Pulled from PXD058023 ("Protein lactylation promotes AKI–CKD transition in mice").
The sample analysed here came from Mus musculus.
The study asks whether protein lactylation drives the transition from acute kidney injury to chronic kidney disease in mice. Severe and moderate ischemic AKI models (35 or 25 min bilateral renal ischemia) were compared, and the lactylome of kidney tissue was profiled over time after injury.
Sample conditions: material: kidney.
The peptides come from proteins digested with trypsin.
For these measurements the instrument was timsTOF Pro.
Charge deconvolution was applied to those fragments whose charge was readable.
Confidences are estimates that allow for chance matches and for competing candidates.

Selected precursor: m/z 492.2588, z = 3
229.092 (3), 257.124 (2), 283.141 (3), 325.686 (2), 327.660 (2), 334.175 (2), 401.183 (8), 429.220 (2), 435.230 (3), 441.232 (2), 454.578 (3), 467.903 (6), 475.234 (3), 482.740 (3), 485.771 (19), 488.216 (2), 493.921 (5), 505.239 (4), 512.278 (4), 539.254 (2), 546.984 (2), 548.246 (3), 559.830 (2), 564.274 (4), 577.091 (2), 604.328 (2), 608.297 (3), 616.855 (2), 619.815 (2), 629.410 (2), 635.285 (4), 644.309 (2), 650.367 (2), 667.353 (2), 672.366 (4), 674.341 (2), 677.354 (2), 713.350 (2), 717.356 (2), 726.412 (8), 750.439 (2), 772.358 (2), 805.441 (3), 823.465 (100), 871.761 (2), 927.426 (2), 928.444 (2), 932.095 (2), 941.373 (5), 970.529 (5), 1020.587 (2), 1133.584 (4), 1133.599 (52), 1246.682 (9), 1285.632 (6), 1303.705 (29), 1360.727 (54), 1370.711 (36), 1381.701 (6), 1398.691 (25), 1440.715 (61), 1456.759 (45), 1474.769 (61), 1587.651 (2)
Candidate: NGGLYFPK(+86.04)DHLK
Estimated probability: 90%
Mods: hydroxyisobutyrylation on K8; Precursor mass error: -4.8 ppm; Share of listed intensity explained: 56%; Cleavages seen: 9 of 11; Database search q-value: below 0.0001; Protein: Glycine amidinotransferase, mitochondrial (Gatm, Q9D964); Species: Mus musculus; Precursor neutral mass: 1473.755 Da; Residues whose order the peaks leave open: D9-H10, L11-K12
Fragment ions: 512.278: y4 | 726.412: y5 | 823.465: y6 | 970.529: y7 | 485.771: y7++ | 1133.599: y8 | 1246.682: y9 | 1303.705: y10 | 1360.727: y11 | 229.092: b3 | 505.239: b5 | 608.297: b10++ | 488.216: b5-NH3 | 635.285: b6-NH3 | 1474.769: precursor | 334.175: internal GLY | 564.274: internal PK(+86.04)DH